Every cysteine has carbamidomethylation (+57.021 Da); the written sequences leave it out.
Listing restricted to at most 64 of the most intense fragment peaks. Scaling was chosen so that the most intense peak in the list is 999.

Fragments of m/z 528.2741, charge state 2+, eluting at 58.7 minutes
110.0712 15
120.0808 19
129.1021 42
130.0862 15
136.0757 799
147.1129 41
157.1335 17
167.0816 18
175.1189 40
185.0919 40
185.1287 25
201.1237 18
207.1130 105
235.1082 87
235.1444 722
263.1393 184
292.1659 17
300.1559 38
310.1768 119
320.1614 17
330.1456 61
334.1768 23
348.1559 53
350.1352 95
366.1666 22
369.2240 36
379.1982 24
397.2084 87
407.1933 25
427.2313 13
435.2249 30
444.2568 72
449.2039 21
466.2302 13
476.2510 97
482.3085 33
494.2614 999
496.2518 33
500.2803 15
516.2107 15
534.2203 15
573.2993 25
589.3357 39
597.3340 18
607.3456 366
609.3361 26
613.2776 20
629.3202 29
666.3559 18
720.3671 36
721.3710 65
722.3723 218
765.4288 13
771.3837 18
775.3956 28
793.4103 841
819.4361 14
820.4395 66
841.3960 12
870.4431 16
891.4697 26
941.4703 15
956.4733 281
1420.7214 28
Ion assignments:
y1 +K	147.1129
y2 +Y	310.1768
y3 +S	397.2084
y4 +P	494.2614
y5 +I	607.3456
y6 +D	722.3723
y7 +A	793.4103
y8 +Y	956.4733
b2 +VY	263.1393
b3 +A	334.1768
b4 +D	449.2039
y1-H2O	129.1021
y1-NH3	130.0862
y2-H2O	292.1659
y3-H2O	379.1982
y4-H2O	476.2510
y5-H2O	589.3357
y7-H2O	775.3956
a2	235.1444
int PS-H2O	167.0816
int PS	185.0919
int YA-CO	207.1130
int YA	235.1082
int ADI	300.1559
int PSY-H2O	330.1456
int PSY	348.1559
int YAD	350.1352
imm. Y	136.0757
Interpretation: VYADIPSYK (99%)
Modified residues: none | Molecular formula: C50H74N10O15 | Bond coverage: 8 of 8 | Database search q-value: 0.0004 | From protein: Arginase (g.10893, A0A1B6FU74) | Location: 23-31 | Cleavage: one end was not made by the enzyme | Order not shown by the fragments: none

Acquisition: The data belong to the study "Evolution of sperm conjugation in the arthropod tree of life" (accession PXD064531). Enzyme: trypsin. The measurements were made on Orbitrap Fusion Lumos.